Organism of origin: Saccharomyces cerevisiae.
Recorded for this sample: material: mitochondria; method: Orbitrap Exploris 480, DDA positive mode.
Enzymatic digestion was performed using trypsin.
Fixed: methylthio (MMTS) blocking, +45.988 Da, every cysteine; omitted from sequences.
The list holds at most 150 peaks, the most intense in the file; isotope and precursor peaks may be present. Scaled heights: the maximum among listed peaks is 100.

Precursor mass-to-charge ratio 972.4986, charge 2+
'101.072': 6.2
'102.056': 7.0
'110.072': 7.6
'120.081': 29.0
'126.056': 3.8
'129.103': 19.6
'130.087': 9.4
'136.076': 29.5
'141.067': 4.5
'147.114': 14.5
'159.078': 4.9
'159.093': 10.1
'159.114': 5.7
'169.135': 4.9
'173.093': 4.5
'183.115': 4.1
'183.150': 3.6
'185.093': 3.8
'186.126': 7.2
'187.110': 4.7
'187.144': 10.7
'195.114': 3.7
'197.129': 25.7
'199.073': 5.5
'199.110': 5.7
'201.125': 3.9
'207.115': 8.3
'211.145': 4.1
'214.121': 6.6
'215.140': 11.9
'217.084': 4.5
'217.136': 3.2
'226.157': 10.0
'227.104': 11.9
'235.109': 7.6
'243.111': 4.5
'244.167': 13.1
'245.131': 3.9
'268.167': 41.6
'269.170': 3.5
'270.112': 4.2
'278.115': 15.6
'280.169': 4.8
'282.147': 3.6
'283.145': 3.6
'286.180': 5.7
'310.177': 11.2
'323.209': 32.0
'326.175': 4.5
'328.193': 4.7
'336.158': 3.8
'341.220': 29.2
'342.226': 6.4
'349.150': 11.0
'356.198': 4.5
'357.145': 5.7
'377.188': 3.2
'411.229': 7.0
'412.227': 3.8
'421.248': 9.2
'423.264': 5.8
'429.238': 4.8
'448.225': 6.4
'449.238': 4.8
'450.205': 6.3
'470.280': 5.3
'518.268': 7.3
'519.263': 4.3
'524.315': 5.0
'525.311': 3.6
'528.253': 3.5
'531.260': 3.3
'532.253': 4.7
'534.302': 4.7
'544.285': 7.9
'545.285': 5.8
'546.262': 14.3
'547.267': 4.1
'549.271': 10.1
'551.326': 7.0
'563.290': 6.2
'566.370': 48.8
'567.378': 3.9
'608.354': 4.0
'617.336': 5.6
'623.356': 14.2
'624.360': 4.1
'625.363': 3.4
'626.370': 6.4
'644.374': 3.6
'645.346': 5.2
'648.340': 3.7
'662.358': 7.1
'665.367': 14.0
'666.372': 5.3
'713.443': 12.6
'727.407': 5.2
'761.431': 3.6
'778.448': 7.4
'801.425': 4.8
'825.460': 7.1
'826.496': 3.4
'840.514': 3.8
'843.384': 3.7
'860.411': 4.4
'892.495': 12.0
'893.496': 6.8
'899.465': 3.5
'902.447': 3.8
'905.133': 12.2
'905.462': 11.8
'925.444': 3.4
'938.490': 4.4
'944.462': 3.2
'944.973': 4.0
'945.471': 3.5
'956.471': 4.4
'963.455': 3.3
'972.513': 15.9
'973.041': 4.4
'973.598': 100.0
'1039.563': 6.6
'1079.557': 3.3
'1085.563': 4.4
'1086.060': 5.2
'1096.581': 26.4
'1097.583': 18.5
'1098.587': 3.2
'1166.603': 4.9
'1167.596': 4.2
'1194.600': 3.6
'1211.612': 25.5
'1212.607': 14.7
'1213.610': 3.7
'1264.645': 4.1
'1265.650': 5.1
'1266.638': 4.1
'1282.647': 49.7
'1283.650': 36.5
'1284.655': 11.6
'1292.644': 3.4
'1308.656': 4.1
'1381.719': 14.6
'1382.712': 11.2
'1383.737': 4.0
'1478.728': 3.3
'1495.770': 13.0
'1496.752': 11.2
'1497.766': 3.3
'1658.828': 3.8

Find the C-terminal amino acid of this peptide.
Lysine [K].

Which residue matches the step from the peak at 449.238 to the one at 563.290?
gap=114.052; residue=asparagine (N); residue mass=114.043

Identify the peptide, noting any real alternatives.
ITAYNVADGFNLNQLYK
Confidence: confident

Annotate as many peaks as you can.
- immonium Q, 101.072
- immonium F, 120.081
- y1-18, 129.103
- y1-17, 130.087
- immonium Y, 136.076
- y1, 147.114
- TA internal, 173.093
- NV-28 internal, 186.126
- a2, 187.144
- b2-18, 197.129
- AY-28 internal, 207.115
- NV internal, 214.121
- b2, 215.140
- AY internal, 235.109
- NQ internal, 243.111
- b3-18, 268.167
- b3-18+i, 269.170
- YN internal, 278.115
- b3, 286.180
- y2, 310.177
- TAY internal, 336.158
- AYN internal, 349.150
- LNQ internal, 356.198
- a4, 421.248
- y3, 423.264
- AYNV internal, 448.225
- b4, 449.238
- NQLY internal, 519.263
- y4-17, 534.302
- b5-17, 546.262
- b5-17+i, 547.267
- y4, 551.326
- b5, 563.290
- y5-17, 648.340
- b6, 662.358
- y5, 665.367
- y5+i, 666.372
- y6-17, 761.431
- y6, 778.448
- y7, 892.495
- y7+i, 893.496
- y8, 1039.563
- y9-17, 1079.557
- y9, 1096.581
- y9+i, 1097.583
- y9+2i, 1098.587
- y10-17, 1194.600
- y10, 1211.612
- y10+i, 1212.607
- y10+2i, 1213.610
- y11-18, 1264.645
- y11-18+i, 1265.650
- y11, 1282.647
- y11+i, 1283.650
- y11+2i, 1284.655
- y12, 1381.719
- y12+i, 1382.712
- y13-17, 1478.728
- y13, 1495.770
- y14, 1658.828

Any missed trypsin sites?
Missed sites: 0.

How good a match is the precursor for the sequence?
The mass error is +1.9 ppm, as the calculated m/z is 972.4967.

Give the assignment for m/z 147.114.
m/z 147.114 is due to y1, that is, the last residue (K), charge 1+.